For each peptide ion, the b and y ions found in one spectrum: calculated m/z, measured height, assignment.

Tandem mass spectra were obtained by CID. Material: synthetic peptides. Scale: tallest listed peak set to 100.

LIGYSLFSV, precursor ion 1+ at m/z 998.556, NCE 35
352.187 4 y3+
447.260 8 b4+
465.271 4 y4+
534.292 39 b5+
552.303 16 y5+
647.376 49 b6+
715.366 7 y6+
772.388 33 y7+
794.445 100 b7+
881.477 80 b8+
885.472 3 y8+

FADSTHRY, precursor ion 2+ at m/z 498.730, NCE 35
182.081 27 y1+
219.113 35 b2+
288.648 5 y4++
332.164 15 y5++
334.140 36 b3+
338.182 33 y2+
389.678 88 y6++
408.193 83 b7++
421.172 11 b4+
425.196 71 y7++
475.241 68 y3+
522.219 8 b5+
576.289 36 y4+
659.278 12 b6+
663.321 58 y5+
778.348 100 y6+
815.379 27 b7+
849.385 14 y7+

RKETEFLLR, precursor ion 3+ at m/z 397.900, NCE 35
143.105 2 b2++
175.119 38 y1+
201.147 8 y3++
207.627 4 b3++
258.150 10 b4++
274.681 25 y4++
285.203 11 b2+
288.203 69 y2+
322.672 28 b5++
339.203 5 y5++
389.727 18 y6++
401.287 19 y3+
414.246 15 b3+
452.748 14 b7++
454.248 5 y7++
509.290 8 b8++
515.294 7 b4+
518.295 11 y8++
548.355 100 y4+
644.336 16 b5+
677.398 9 y5+
778.446 2 y6+
791.405 2 b6+